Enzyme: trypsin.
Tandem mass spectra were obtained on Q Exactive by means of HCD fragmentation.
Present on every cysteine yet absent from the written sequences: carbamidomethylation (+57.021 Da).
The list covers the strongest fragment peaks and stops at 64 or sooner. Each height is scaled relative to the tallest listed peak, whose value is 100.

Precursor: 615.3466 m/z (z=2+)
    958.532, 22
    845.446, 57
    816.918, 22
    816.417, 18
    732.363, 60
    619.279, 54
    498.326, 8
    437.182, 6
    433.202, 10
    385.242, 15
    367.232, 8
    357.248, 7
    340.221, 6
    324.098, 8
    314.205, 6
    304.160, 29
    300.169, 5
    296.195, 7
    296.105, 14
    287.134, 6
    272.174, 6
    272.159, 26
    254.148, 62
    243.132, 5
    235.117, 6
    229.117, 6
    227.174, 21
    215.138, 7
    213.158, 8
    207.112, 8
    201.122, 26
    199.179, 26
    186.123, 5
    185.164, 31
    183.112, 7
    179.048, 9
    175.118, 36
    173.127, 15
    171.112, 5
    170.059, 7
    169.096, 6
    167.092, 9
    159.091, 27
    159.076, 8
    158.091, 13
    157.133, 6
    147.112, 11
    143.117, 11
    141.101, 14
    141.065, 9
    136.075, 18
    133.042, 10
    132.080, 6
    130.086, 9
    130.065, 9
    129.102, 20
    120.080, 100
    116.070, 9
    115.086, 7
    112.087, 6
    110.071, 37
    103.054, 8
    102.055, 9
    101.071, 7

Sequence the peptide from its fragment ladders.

The uncharged mass of the precursor at m/z 615.3466 (2+) is 1228.679 Da.

In the y series, reading runs from the C-terminus and begins at water plus a proton (19.018):
y1 175.118: +156.100 = R
y2 304.160: +129.042 = E
y3 433.202: +129.042 = E
y4 619.279: +186.077 = W
y5 732.363: +113.084 = L/I
y6 845.446: +113.083 = L/I
y7 958.532: +113.086 = L/I
Gap from the last y ion to MH+: 271.15 = a gap (residues unknown)

b series | from N-terminus | start H+ (1.007):
b2 159.076: +158.069 = possibly A + S, or G + T (order not shown)
b3 272.159: +113.083 = L/I
b4 385.242: +113.083 = L/I
b5 498.326: +113.084 = L/I

That gives [158.069]LLLLWEER; these steps do not settle the rest. Read L as L or I.

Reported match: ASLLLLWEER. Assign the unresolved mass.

158.069 Da is AS, whose residues add up to 158.069.
Its calculated mass is 1228.682 Da, and the precursor gives 1228.679.

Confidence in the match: 99%
Ion assignments:
| m/z | ion |
|---|---|
| 175.118 | y1 |
| 304.160 | y2 |
| 433.202 | y3 |
| 619.279 | y4 |
| 732.363 | y5 |
| 845.446 | y6 |
| 958.532 | y7 |
| 159.076 | b2 |
| 272.159 | b3 |
| 385.242 | b4 |
| 498.326 | b5 |
| 158.091 | y1-NH3 |
| 287.134 | y2-NH3 |
| 141.065 | b2-H2O |
| 254.148 | b3-H2O |
| 367.232 | b4-H2O |
| 357.248 | a4 |
| 173.127 | int SL-CO |
| 183.112 | int SL-H2O |
| 199.179 | int LL-CO |
| 201.122 | int SL |
| 227.174 | int LL |
| 272.174 | int LW-CO |
| 296.195 | int SLL-H2O |
| 300.169 | int LW |
| 314.205 | int SLL |
| 102.055 | immonium E |
| 112.087 | immonium R-NH3 |
| 159.091 | immonium W |